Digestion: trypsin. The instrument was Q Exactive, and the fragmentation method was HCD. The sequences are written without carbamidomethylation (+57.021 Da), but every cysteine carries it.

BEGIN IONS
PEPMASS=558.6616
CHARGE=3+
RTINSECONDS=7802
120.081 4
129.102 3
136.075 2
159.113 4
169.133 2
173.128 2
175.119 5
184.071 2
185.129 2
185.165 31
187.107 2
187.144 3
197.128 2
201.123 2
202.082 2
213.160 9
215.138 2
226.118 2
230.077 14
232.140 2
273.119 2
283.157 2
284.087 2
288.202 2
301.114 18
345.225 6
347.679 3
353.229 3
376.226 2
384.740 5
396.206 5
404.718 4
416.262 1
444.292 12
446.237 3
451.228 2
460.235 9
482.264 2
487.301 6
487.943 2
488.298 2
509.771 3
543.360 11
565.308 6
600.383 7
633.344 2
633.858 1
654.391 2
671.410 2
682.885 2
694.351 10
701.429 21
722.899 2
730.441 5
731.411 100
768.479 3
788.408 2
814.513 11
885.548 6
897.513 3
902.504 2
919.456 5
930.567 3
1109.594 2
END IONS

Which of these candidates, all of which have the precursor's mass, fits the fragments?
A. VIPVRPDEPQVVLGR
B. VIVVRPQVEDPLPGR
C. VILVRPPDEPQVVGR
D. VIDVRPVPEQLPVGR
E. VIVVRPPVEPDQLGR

Select A (VIPVRPDEPQVVLGR).

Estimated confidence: 99%
Fragment annotation:
mz,ion
175.119,y1 +R
232.140,y2 +G
345.225,y3 +L
444.292,y4 +V
543.360,y5 +V
768.479,y7 +PQ
384.740,y7++
897.513,y8 +E
1109.594,y10 +PD
633.344,y11++ +R
682.885,y12++ +V
731.411,y13++ +P
487.943,y13+++
213.160,b2 +VI
654.391,y6-NH3
376.226,y7-NH3++
722.899,y13-NH3++
185.165,a2
169.133,int PV-CO
197.128,int PV
226.118,int PQ
353.229,int PVR
565.308,int PVRPD
694.351,int PVRPDE
Probably mixed in: NDALTLAQIR [z=2] - b2 230.077, y2 288.202, b3 301.114, y3 416.262, y4 487.301, y5 600.383, y6 701.429, y7 814.513, y8 885.548